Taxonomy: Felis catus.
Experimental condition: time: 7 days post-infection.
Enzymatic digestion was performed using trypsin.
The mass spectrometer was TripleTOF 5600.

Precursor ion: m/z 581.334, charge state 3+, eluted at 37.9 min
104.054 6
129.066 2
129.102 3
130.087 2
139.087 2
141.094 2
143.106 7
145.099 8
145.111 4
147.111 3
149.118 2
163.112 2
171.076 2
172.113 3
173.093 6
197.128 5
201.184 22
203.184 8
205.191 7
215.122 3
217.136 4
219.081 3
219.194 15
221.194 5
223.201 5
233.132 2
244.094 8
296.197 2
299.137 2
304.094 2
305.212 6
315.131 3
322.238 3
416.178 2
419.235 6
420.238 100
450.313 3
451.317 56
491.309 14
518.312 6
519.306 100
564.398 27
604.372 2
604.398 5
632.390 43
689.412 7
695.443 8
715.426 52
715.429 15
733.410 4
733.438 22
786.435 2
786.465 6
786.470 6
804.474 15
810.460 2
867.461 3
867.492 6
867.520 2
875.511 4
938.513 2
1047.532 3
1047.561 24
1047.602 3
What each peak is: {"y1": 451.317, "y2": 564.398, "y3": 695.443, "y4": 810.460, "y5": 867.492, "b1": 420.238, "b2": 519.306, "b3": 632.390, "b4": 733.438, "b5": 804.474, "b6": 875.511, "b8": 1047.561, "b4-18": 715.429, "b5-18": 786.465, "a2": 491.309, "a3": 604.398, "internal-AG": 129.066, "internal-TA": 173.093, "internal-AGD": 244.094, "internal-GDM": 304.094, "internal-AAGD": 315.131, "immonium M": 104.054, "intact tag": 305.212}
Best hit: (+304.21)-DVITAAGDMLK(+304.21), 99%
Calculated mass: 1740.9905 Da
Explained intensity: 67%
Bonds covered: 10 of 10
Source protein: Prosaposin (PSAP, A0ABI7YHN0)
Position in protein: 115-125
Organism: Felis catus
Observed mass: 1740.980 Da
Order taken from the database: none